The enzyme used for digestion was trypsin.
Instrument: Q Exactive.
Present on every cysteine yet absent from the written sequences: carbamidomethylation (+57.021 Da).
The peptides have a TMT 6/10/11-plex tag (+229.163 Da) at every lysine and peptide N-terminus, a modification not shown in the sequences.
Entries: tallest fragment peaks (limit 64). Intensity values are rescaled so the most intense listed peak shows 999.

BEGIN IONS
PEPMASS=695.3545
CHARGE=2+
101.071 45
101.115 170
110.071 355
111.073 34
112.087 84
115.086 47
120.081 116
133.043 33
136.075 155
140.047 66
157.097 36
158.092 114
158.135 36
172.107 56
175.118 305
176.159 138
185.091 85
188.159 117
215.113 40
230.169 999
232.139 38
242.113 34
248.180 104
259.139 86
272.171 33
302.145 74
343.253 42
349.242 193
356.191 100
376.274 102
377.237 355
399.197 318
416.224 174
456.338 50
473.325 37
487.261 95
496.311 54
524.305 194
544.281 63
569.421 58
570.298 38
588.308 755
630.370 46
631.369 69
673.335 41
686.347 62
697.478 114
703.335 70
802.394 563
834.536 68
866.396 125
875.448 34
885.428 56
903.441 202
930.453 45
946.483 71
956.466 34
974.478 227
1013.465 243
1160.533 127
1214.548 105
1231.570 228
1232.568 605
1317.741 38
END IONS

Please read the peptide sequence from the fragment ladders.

A neutral mass of 1388.694 Da follows from the precursor at m/z 695.3545 with charge 2+.

y series, C-terminal end first, starting from the mass of water plus a proton (19.018):
y1 175.118: +156.100 = R
y2 232.139: +57.021 = G
y4 416.224: +184.085 = possibly P + S (order not shown)
y5 487.261: +71.037 = A
y6 588.308: +101.047 = T
y7 703.335: +115.027 = D
y8 866.396: +163.061 = Y
y9 1013.465: +147.069 = F
The last y ion falls 376.24 short of MH+, which corresponds to F with the terminal +229.16

b ladder from the N-terminus, baseline proton = 1.007:
b1 377.237: +376.230 = F with the terminal +229.16
b2 524.305: +147.068 = F
b4 802.394: +278.089 = possibly D + Y, or F + M, or M + M(+15.99) (order not shown)
b5 903.441: +101.047 = T
b6 974.478: +71.037 = A

That gives FFYDTA<184.085>GR; these steps do not settle the rest.

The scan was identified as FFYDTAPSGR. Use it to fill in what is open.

184.085: PS, 184.085 by calculation
Peptide mass: 1388.693 Da (calculated).

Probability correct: 99%
What each peak is: {"cleaved tag": 230.169, "y6": 588.308, "b4": 802.394, "b1": 377.237, "y4-NH3": 399.197, "y1": 175.118, "y9": 1013.465, "b6": 974.478, "b5": 903.441, "b2": 524.305, "a1": 349.242, "y4": 416.224, "immonium Y": 136.075, "y8": 866.396, "immonium F": 120.081, "y1-NH3": 158.092, "y5": 487.261, "int PS": 185.091, "immonium R-NH3": 112.087, "y3-NH3": 302.145, "a6": 946.483, "y7": 703.335, "p-H2O++": 686.347, "b5-H2O": 885.428, "a2": 496.311, "y2-NH3": 215.113, "y2": 232.139, "y6-H2O": 570.298, "int PS-CO": 157.097, "b6-H2O": 956.466, "a5": 875.448, "int PSG": 242.113}